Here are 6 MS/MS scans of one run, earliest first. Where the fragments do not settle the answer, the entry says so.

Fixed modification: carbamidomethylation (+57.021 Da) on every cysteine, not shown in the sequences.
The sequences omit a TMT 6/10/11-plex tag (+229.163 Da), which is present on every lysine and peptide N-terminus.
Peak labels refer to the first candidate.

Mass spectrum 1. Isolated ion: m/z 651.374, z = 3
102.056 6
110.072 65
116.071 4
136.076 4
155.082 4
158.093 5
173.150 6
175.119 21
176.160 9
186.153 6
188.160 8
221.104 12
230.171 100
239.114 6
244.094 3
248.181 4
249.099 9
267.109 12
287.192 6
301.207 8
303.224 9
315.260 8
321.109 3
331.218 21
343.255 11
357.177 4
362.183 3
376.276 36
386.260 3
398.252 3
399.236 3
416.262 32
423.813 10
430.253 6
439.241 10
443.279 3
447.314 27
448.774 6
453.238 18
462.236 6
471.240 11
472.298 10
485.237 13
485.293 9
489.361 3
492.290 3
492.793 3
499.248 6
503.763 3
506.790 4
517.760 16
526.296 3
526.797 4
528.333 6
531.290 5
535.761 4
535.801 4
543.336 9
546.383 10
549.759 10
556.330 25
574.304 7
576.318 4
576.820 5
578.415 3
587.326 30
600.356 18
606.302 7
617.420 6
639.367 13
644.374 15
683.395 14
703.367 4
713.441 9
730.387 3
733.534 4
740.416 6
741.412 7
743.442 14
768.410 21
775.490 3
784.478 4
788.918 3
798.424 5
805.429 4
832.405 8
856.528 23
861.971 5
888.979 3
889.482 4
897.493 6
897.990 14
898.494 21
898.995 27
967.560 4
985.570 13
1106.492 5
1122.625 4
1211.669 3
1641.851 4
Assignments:
tag ion	230.171
y1	376.276
b3	587.326
y7++	683.395
b1	343.255
b2	472.298
y3++	423.813
a1	315.260
imm(E)	102.056
b7	1106.492
y2	733.534
y9++	805.429
b9++	788.918
Best hit: LEDECTELKK, tentative, 40%; else LEDE[+14.0157]CSELKK, speculative, 20%
More than one sequence is compatible with the scan.

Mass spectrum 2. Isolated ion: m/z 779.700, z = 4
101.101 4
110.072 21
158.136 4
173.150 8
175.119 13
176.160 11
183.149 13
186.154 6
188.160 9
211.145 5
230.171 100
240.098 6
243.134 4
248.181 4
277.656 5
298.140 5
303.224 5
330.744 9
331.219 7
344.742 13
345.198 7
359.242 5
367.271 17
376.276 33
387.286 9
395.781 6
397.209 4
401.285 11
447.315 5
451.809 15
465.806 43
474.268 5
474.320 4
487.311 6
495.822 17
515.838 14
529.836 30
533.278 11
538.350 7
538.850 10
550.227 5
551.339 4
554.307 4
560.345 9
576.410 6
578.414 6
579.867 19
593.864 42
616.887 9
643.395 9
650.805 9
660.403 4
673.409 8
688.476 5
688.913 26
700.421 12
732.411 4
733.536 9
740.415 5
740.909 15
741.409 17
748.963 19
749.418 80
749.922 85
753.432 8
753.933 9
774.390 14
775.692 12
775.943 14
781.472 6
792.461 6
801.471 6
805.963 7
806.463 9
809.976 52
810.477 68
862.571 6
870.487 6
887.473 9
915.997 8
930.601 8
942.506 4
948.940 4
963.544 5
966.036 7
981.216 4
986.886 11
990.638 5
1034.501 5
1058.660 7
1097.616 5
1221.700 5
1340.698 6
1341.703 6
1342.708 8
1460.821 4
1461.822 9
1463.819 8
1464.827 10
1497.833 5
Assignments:
tag ion	230.171
b9++ 13C	749.922
b9++	749.418
y10++ 13C	810.477
y10++	809.976
b4++	465.806
b6++	593.864
y1	376.276
b5++	529.836
y8++	688.913
y4++	495.822
b9-NH3++ 13C	741.409
y2++	367.271
b9-NH3++	740.909
b2++	344.742
b3++	401.285
y6++	616.887
y5++	560.345
y9++ 13C	753.933
b7++	643.395
y2	733.536
b10++ 13C	806.463
b4	930.601
y9++	753.432
y12++	915.997
b10++	805.963
b5	1058.660
b1	331.219
y4-NH3++	487.311
b11++	870.487
y3	862.571
y4	990.638
b2	688.476
b9	1497.833
b9-H2O++	740.415
a1	303.224
y7++	660.403
y5-H2O++	551.339
int. LE	243.134
b13++	942.506
Best hit: TKLEQQVD[-18.0106]DLEGSLEQEKK, tentative, 45%; else TKLEQQVDD[-18.0106]LEGSLEQEKK, tentative, 45%
Same sequence; the site is what is uncertain.

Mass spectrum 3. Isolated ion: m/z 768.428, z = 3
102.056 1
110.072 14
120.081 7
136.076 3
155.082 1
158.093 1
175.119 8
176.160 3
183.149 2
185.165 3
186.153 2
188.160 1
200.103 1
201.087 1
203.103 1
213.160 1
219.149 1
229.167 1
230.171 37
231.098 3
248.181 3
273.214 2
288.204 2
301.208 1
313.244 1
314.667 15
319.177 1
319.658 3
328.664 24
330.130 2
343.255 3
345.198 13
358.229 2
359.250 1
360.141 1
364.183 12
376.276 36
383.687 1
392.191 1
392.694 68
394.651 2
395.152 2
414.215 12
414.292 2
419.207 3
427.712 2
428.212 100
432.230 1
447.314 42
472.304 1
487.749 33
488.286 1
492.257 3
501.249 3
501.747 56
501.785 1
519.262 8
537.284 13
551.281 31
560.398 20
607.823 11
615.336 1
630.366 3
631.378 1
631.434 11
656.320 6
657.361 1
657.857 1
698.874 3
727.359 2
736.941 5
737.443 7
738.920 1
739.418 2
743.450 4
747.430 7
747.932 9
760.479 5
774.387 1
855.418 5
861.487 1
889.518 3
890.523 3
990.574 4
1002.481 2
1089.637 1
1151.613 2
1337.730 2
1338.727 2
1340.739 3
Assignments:
b7++	428.212
b6++	392.694
b8++	501.747
y2	447.314
tag ion	230.171
y1	376.276
b9++	551.281
b4++	328.664
y3	560.398
imm(H)	110.072
b1	345.198
b5++	364.183
b2-H2O	414.215
b10++	607.823
y4	631.434
b3	519.262
imm(F)	120.081
b4	656.320
b7	855.418
y5	760.479
y5-NH3	743.450
y7	990.574
b4-H2O++	319.658
int. TE	231.098
b12-H2O++	698.874
b3-H2O	501.249
b7-H2O++	419.207
int. VI-CO	185.165
y6	889.518
b5	727.359
b8	1002.481
int. EEA	330.130
b11++ 13C	657.857
b2	432.230
int. AGA	200.103
int. VI	213.160
int. TE-CO	203.103
b11++	657.361
int. EA	201.087
imm(E)	102.056
y1-NH3	359.250
int. TEE	360.141
b6-H2O++	383.687
y8	1089.637
Best hit: N[+0.9840]SSHAGAFVIVTEEAIAK, firm, 99%
Calculated mass: 2302.2575 Da
Bonds covered: 17 of 17
Protein: Alanine--tRNA ligase, cytoplasmic (Aars1, Q8BGQ7)
Taxon: Mus musculus

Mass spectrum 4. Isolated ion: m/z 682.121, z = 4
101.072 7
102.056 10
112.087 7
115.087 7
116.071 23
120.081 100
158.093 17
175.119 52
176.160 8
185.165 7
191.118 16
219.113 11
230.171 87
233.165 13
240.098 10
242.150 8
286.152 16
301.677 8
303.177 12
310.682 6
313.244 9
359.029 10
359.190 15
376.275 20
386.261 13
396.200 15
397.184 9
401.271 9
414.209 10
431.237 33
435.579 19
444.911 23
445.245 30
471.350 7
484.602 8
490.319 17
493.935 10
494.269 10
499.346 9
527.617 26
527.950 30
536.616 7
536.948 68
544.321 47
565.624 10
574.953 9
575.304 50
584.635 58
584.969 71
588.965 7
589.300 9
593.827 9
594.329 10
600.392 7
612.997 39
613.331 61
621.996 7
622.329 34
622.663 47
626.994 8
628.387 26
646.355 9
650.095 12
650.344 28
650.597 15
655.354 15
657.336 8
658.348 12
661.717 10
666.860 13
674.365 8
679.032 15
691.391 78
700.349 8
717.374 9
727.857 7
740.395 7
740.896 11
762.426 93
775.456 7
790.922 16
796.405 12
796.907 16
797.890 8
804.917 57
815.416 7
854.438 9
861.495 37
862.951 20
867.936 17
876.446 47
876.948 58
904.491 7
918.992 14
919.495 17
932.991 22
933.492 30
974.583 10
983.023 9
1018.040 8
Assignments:
imm(F)	120.081
y6	762.426
tag ion	230.171
y5	691.391
b10+++ 13C	584.969
b9+++	536.948
b10+++	584.635
b10++ 13C	876.948
b9++	804.917
y1	175.119
y4	544.321
b10++	876.446
b11+++ 13C	622.663
y7	861.495
b11+++	622.329
y3	431.237
b7+++ 13C	445.245
b11++ 13C	933.492
b7+++	444.911
b11++	932.991
y1-NH3	158.093
b10-NH3++	867.936
int. AF-CO	191.118
b9-NH3++ 13C	796.907
y2-NH3	286.152
b4++	359.190
b12+++	655.354
b13+++	679.032
b7++	666.860
b7-NH3++	658.348
b9-NH3++	796.405
y2	303.177
int. AF	219.113
b8++ 13C	740.896
y8	974.583
y3-NH3	414.209
imm(E)	102.056
b8+++ 13C	494.269
b6-NH3++ 13C	594.329
b8+++	493.935
b4	717.374
b6-NH3++	593.827
y5-NH3	674.365
b3++	301.677
b4-NH3	700.349
int. IQ	242.150
b13++	1018.040
b8++	740.395
imm(Q)	101.072
imm(R-NH3)	112.087
Best hit: SERDEKEFEE[+14.0157]LVAFIQQR, good, 85%
Calculated mass: 2724.4488 Da
Bonds covered: 13 of 17
Protein: Titin (Ttn, A2ASS6)
Taxon: Mus musculus

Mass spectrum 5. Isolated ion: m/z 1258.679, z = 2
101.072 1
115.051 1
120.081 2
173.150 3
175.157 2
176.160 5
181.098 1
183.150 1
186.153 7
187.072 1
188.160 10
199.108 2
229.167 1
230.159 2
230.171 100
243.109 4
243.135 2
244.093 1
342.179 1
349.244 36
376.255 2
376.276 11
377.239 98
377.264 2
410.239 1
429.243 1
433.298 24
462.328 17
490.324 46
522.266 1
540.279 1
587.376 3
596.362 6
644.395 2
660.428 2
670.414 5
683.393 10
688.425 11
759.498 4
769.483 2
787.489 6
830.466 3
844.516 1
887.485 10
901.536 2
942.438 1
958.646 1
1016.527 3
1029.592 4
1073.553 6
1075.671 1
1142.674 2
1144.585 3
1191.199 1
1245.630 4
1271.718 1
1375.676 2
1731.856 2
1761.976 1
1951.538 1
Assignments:
tag ion	230.171
b1	377.239
b2	490.324
a1	349.244
y2	433.298
a2	462.328
y1	376.276
b4	688.425
y6	887.485
y4	683.393
y3	596.362
y8	1073.553
b5	787.489
b4-H2O	670.414
a5	759.498
b8	1029.592
y10	1245.630
int. GGQ	243.109
y5	830.466
y9	1144.585
b3	587.376
y7	1016.527
imm(F)	120.081
b9	1142.674
a4	660.428
int. PT	199.108
int. LE	243.135
b5-H2O	769.483
b7	901.536
int. PTVGGQ	540.279
b10	1271.718
int. GQ[+0.9840]	187.072
b6	844.516
int. VGGQ	342.179
imm(Q)	101.072
int. PT-H2O	181.098
int. GG	115.051
int. GQ[+0.9840]G	244.093
Best hit: FLPTVGGQLETAGQ[+0.9840]GFSYGK, firm, 99%
Calculated mass: 2515.3364 Da
Bonds covered: 19 of 19
Protein: Myozenin-1 (Myoz1, Q9JK37)
Taxon: Mus musculus

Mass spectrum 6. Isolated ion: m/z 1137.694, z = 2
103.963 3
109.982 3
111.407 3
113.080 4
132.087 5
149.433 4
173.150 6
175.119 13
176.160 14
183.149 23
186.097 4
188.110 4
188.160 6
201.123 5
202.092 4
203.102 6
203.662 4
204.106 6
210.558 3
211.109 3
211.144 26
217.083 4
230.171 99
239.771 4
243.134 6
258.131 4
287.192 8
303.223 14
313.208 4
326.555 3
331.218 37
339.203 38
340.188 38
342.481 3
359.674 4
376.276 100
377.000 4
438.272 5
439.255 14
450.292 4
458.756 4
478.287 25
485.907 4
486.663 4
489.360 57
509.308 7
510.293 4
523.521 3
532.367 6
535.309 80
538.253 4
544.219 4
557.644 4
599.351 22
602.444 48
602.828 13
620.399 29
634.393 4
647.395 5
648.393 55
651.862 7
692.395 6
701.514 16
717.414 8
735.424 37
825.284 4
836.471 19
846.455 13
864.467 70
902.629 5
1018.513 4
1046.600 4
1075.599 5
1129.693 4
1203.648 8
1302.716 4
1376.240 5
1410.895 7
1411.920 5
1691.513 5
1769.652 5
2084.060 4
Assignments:
y1	376.276
tag ion	230.171
b3	535.309
b6	864.467
y2	489.360
b4	648.393
y3	602.444
int. EPL	340.188
b1	331.218
b5	735.424
a4	620.399
int. PL	211.144
b2	478.287
int. PL-CO	183.149
a6	836.471
y4	701.514
int. PLEV	439.255
a1	303.223
b6-H2O	846.455
b5-H2O	717.414
b9	1203.648
int. LE	243.134
int. IS	201.123
a2	450.292
b10	1302.716
int. SE	217.083
int. PLEVA	510.293
Best hit: TFGISEPLEVASIVIIK, firm, 99%
Calculated mass: 2273.3652 Da
Bonds covered: 12 of 16
Protein: Titin (Ttn, A2ASS6)
Taxon: Mus musculus
Peptide ends: one end was not made by the enzyme

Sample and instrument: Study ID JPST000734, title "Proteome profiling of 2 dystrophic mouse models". The sample was prepared from Mus musculus. Conditions of this sample: strain: C57BL/6 background; material: tibialis anterior muscle; health: mixed: healthy and Duchenne muscular dystrophy models; time: 80 weeks of age; multiplexed genotypes: wild type, mdx, mdx52 (3 mice each); fraction: IEF fraction 56. Digestion protease: trypsin. Instrument = Q Exactive; fragmentation = HCD.